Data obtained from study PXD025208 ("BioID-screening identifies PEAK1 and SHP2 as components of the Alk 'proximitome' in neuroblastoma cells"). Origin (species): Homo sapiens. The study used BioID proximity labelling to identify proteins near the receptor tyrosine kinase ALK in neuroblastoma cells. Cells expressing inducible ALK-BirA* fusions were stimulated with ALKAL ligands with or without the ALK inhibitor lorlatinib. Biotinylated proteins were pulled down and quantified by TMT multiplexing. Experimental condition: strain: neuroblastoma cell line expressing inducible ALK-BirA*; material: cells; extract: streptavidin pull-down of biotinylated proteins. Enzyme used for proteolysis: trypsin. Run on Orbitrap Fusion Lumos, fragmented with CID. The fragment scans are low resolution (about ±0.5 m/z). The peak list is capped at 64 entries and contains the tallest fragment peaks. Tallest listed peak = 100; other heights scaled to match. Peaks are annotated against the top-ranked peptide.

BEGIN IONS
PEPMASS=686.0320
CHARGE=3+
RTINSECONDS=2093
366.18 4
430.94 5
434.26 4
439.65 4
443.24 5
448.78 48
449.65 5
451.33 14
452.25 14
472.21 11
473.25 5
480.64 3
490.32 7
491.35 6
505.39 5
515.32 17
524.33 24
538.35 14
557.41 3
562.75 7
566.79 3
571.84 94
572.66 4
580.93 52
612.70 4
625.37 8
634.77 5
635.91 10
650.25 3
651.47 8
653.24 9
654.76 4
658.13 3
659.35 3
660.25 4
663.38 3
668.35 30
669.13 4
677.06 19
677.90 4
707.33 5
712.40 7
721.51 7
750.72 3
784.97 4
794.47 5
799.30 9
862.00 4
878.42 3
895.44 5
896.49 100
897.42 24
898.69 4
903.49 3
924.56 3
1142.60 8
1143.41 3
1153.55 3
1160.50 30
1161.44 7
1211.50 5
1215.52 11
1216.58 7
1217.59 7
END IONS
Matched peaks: 896.49 -> y6, 571.84 -> b9-H2O 2+, 580.93 -> b9 2+, 448.78 -> y6 2+, 1160.50 -> b9, 897.42 -> y6 13C, 524.33 -> b8 2+, 515.32 -> b8-H2O 2+, 452.25 -> b6 2+, 538.35 -> y2, 451.33 -> y1, 472.21 -> b7-NH3 2+ or b7-H2O 2+, 799.30 -> y5, 625.37 -> y3, 1142.60 -> b9-H2O, 712.40 -> y4, 1161.44 -> b9 13C, 505.39 -> y7 2+, 434.26 -> y1-NH3, 903.49 -> b6, 1143.41 -> b9-H2O 13C, 1153.55 -> y9
Matches:
1. (+304.21)-SHSATN(+0.98)GSIPSSSSK(+304.21) (confidence 0.95)
Modified residues: a TMTpro tag on the N-terminus, deamidation on N6 and a TMTpro tag on K15
Chemical formula: C73[13C]14H144N20[15N]4O32
Protein's organism: Homo sapiens
Measured neutral mass: 2055.074 Da